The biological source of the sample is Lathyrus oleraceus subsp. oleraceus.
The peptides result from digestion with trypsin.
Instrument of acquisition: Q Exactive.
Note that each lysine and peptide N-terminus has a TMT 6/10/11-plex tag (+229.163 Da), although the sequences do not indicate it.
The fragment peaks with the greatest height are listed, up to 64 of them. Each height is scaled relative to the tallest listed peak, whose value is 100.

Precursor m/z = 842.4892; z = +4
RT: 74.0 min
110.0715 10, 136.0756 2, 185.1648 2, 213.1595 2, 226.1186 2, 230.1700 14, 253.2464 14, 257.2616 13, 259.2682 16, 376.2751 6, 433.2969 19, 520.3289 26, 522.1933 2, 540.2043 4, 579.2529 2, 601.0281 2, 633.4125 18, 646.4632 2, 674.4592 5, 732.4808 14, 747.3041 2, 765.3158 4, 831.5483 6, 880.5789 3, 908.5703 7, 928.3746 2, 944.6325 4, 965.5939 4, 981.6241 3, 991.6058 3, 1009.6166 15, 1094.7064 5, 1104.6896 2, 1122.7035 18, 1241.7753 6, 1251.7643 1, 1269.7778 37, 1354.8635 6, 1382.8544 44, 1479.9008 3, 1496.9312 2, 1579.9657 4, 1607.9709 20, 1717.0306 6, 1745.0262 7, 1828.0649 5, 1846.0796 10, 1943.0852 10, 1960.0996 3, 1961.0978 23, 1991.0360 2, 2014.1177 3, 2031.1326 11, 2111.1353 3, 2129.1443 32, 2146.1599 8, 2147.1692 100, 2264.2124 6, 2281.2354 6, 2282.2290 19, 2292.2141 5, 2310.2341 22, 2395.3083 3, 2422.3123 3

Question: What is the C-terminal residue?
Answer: K, that is, lysine.

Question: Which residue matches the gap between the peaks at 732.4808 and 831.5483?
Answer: The gap amounts to 99.0675; the matching residue is valine (V) at residue mass 99.0684.

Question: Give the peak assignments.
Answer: {"376.2751": "y1 +K", "433.2969": "y2 +G", "520.3289": "y3 +S", "633.4125": "y4 +L", "732.4808": "y5 +V", "831.5483": "y6 +V", "944.6325": "y7 +L", "674.4592": "b2 +SK", "908.5703": "b4 +PH", "1009.6166": "b5 +T", "1122.7035": "b6 +I", "1269.7778": "b7 +F", "1382.8544": "b8 +L", "1479.9008": "b9 +P", "1607.9709": "b10 +Q", "1745.0262": "b11 +H", "1846.0796": "b12 +T", "1961.0978": "b13 +D", "2147.1692": "b15 +AD", "2310.2341": "b16 +Y", "991.6058": "b5-H2O", "1104.6896": "b6-H2O", "1251.7643": "b7-H2O", "1828.0649": "b12-H2O", "1943.0852": "b13-H2O", "2014.1177": "b14-H2O", "2129.1443": "b15-H2O", "2292.2141": "b16-H2O", "646.4632": "a2", "880.5789": "a4", "981.6241": "a5", "1094.7064": "a6", "1241.7753": "a7", "1354.8635": "a8", "1579.9657": "a10", "1717.0306": "a11", "2282.2290": "a16", "185.1648": "int. LV-CO", "213.1595": "int. LV", "226.1186": "int. PQ", "579.2529": "int. PQHTD", "110.0715": "immonium H", "136.0756": "immonium Y", "230.1700": "tag ion"}

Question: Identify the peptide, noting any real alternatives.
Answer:
1) SKPHTIFLPQHTDADYILVVLSGK	99%